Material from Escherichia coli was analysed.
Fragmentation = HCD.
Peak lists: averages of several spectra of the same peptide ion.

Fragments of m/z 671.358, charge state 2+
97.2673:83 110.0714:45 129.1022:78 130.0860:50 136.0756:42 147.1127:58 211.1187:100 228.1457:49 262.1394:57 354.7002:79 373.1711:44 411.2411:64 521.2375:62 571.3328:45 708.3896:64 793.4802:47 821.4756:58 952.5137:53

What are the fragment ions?
| m/z | ion |
|---|---|
| 147.1127 | y1 |
| 262.1394 | y2 |
| 521.2375 | y4 |
| 228.1457 | b2 |
| 571.3328 | b5 |
| 708.3896 | b6 |
| 354.7002 | b6 2+ |
| 821.4756 | b7 |
| 411.2411 | b7 2+ |
| 952.5137 | b8 |
| 129.1022 | y1-H2O |
| 130.0860 | y1-NH3 |
| 373.1711 | y3-NH3 |
| 211.1187 | b2-NH3 |
| 793.4802 | a7 |
| 110.0714 | imm. H |

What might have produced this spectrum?
ARPFVHIMQDK
Match probability: 99%

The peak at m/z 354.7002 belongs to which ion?
The peak at m/z 354.7002 is b6 2+: the first 6 residues (ARPFVH), charge 2+.

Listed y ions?
y1, y2 and y4.